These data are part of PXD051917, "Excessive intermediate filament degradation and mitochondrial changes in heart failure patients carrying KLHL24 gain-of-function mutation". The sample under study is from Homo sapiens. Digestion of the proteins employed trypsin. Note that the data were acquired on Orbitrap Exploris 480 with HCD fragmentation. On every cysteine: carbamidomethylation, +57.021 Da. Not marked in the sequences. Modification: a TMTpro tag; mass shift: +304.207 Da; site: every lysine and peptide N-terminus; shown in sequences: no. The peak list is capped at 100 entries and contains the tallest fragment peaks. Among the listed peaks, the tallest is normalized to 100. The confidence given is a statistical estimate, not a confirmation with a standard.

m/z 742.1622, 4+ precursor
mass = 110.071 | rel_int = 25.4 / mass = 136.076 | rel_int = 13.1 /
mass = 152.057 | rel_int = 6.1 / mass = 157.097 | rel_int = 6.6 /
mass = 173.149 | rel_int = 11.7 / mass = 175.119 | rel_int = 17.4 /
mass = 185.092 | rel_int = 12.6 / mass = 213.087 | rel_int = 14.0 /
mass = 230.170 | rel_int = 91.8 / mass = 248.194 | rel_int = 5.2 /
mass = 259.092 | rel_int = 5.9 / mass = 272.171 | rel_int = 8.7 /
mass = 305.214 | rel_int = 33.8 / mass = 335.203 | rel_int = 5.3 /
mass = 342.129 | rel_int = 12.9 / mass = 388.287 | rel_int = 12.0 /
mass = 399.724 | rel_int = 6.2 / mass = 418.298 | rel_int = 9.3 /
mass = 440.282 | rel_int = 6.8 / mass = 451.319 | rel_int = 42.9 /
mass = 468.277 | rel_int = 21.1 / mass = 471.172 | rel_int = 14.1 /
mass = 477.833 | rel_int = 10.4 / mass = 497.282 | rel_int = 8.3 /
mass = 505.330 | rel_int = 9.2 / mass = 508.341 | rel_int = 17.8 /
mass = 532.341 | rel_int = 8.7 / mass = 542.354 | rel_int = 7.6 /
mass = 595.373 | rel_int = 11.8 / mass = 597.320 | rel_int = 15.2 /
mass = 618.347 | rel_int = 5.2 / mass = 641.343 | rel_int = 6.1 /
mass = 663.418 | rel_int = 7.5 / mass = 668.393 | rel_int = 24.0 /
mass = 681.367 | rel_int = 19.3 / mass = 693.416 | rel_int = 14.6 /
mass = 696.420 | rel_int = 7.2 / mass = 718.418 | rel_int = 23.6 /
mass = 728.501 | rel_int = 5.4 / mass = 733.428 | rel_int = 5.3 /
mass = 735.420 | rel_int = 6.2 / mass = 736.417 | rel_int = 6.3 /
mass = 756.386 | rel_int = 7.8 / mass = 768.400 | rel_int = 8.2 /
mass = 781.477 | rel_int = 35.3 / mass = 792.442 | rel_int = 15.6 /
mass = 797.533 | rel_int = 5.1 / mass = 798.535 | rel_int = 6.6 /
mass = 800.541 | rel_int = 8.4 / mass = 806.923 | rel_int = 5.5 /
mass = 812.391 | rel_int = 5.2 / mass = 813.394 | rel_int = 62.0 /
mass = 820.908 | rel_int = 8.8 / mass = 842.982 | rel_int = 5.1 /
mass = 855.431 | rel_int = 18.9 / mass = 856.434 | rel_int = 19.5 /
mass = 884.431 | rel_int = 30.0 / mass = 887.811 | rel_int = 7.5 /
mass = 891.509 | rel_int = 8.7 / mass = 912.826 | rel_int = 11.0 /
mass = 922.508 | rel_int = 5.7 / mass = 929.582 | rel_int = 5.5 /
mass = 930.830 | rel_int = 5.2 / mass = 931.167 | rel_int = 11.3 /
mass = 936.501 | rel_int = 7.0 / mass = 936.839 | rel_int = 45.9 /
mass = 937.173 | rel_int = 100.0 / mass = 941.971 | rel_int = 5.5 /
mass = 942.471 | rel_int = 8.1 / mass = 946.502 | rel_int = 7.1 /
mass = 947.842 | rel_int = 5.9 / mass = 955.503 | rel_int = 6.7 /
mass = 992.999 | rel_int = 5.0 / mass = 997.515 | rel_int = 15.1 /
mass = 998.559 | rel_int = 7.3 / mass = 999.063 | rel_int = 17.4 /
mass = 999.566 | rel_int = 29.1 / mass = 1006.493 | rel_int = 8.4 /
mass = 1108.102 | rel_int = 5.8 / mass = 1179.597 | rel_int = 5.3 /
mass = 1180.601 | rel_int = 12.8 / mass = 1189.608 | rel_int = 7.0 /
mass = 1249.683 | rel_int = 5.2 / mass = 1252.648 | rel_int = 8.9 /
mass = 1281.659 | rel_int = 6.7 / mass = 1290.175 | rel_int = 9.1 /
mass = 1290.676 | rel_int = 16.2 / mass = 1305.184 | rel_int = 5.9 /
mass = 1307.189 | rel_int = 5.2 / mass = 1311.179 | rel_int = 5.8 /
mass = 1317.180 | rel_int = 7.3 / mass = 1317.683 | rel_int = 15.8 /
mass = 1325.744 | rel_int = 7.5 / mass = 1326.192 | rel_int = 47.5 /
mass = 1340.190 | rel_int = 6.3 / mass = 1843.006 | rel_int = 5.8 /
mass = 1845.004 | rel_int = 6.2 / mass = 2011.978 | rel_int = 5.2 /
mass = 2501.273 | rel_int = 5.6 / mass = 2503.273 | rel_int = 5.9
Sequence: YETDAIQRTEELEEAKK
Confidence in the match: secure
Chemical formula: C111[13C]21H216N26[15N]6O43; Calculated mass: 2964.6226 Da; Precursor error: -1.0 ppm; Bonds covered: 11 of 16; Stretches of unproven order: T3-D4, Q7-R8, T9-E10, L12-E13, A15-K16
Peak annotations:
imm Y: 136.076
whole tag: 305.214
a1+: 440.282
y1+: 451.319
b1+: 468.277
y3++: 477.833
y4++: 542.354
b2+: 597.320
b8++: 641.343
y6++: 663.418
y13+++: 718.418
b10++: 756.386
b11-NH3++: 812.391
b4+: 813.394
b11++: 820.908
y9++: 842.982
a5+: 856.434
b5+: 884.431
b13++: 941.971
b13++ iso1: 942.471
b6+: 997.515
b14++: 1006.493
y16++: 1249.683
b14+: 2011.978